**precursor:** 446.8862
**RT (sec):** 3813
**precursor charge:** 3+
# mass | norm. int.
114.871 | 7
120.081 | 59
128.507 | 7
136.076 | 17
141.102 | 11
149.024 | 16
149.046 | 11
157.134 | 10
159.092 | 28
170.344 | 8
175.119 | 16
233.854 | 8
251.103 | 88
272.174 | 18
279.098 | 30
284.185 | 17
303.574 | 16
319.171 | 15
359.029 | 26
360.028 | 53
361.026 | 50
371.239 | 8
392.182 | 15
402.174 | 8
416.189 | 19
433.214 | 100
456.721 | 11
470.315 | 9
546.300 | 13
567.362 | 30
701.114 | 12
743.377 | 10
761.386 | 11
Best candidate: DYIWNTLNSGR
Match probability: 99%
PTMs: none | Monoisotopic mass: 1337.6364 Da | Share of listed intensity explained: 49% | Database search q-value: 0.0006 | From protein: Citrate synthase, mitochondrial (CS, Q29RK1) | Neutral mass: 1337.637 Da
Interpreted peaks: 175.119 y1, 319.171 y3, 433.214 y4, 546.300 y5, 761.386 y7, 279.098 b2, 392.182 b3, 416.189 y4-NH3, 743.377 y7-H2O, 251.103 a2, 402.174 int. WNT, 136.076 Imm-Y, 159.092 Imm-W

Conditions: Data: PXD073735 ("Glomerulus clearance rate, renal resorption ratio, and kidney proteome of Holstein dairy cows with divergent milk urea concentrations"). Origin (species): Bos taurus. Conditions of this sample: strain: German Holstein; material: kidney cortex and medulla; medium: total mixed ration, 15% crude protein. Protease: trypsin. MS used: Q Exactive HF.